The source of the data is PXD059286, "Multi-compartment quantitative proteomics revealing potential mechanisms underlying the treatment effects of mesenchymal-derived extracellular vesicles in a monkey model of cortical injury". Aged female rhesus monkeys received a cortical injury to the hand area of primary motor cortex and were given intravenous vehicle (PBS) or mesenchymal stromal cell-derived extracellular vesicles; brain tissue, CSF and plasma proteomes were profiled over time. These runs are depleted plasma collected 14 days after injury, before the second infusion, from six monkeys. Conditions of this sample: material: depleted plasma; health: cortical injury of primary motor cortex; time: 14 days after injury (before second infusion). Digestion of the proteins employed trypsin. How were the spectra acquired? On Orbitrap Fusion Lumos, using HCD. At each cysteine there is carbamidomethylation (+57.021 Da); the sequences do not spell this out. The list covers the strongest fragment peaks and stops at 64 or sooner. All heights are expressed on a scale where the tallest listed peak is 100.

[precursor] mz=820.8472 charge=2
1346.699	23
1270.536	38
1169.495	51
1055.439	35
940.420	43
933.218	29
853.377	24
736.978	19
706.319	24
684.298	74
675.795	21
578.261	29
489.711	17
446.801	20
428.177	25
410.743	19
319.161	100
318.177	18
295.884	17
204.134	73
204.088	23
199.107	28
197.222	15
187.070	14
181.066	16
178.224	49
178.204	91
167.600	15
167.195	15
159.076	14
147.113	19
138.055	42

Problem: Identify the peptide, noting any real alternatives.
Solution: ADSPTNDSFQCVN[+0.9840]GK
ID confidence: very high, 98%

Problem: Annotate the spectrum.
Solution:
147.11  y1
204.13  y2
319.16  y3
578.26  y5
706.32  y6
940.42  y8
1055.44  y9
1169.50  y10
1270.54  y11
684.30  y12^2
187.07  b2
159.08  a2
199.11  internal-PT
428.18  internal-PTND

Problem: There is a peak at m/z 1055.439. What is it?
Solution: mz=1055.439; ion=y9; description=the last 9 residues (DSFQCVNGK), charge 1+

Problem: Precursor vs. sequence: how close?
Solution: m/z calculated: 820.8465. Resulting error: +0.9 ppm.

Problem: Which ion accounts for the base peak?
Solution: The peak at m/z 319.161 is y3: the last 3 residues (NGK), charge 1+.